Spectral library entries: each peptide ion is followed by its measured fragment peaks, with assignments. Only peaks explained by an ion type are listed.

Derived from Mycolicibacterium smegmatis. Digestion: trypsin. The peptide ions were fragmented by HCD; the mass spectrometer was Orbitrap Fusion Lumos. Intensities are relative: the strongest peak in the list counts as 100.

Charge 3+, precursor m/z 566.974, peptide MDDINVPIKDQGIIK
1011.6163(100%) [y9]
784.4351(85%) [y14²⁺]
726.9222(54%) [y13²⁺]
506.3116(38%) [y9²⁺]
458.1868(22%) [DDIN internal]
343.1600(20%) [DIN internal]
247.0737(19%) [b2]
260.1956(18%) [y2]
669.4101(18%) [y12²⁺]
612.8665(15%) [y11²⁺]
558.3589(15%) [y5]
362.1004(15%) [b3]
219.0788(14%) [a2]
673.3856(13%) [y6]
801.4785(11%) [y7]
147.1121(10%) [y1]
344.1432(9%) [DDI internal]
1224.7236(7%) [y11]
442.2289(6%) [DINV internal]
914.5642(5%) [y8]
339.2372(4%) [PIK internal]
Posterior probability: 99%